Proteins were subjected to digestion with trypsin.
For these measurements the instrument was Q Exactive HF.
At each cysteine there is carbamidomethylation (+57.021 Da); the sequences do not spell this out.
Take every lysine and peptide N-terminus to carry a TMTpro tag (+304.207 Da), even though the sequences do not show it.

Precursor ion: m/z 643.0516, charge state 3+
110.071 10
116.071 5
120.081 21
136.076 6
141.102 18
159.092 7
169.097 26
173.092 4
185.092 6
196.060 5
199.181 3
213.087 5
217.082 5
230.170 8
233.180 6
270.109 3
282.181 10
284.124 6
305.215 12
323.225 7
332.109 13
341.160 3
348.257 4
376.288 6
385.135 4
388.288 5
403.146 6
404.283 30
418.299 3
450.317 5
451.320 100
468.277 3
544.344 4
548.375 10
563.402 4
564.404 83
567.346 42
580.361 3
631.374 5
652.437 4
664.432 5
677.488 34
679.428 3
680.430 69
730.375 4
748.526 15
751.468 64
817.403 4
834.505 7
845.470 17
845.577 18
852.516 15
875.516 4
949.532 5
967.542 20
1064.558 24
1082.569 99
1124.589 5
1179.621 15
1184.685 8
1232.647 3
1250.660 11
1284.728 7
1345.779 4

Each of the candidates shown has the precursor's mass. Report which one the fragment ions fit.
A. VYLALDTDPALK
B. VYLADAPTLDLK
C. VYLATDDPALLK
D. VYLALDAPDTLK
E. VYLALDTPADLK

Selected: C, VYLATDDPALLK.

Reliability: 0.99
Assignments: imm. Y at 136.076 | internal PA-CO at 141.102 | internal PA at 169.097 | internal AT at 173.092 | internal DP-CO at 185.092 | internal DP at 213.087 | internal TD at 217.082 | internal PAL at 282.181 | internal DPA at 284.124 | intact tag at 305.215 | internal TDD at 332.109 | a1 at 376.288 | internal ATDD at 403.146 | b1 at 404.283 | y1 at 451.320 | y2 at 564.404 | b2 at 567.346 | a3 at 652.437 | y3 at 677.488 | b3 at 680.430 | y4 at 748.526 | b4 at 751.468 | b5-H2O at 834.505 | y5 at 845.577 | b5 at 852.516 | b6-H2O at 949.532 | b6 at 967.542 | b7-H2O at 1064.558 | b7 at 1082.569 | b8 at 1179.621 | b9-H2O at 1232.647 | b9 at 1250.660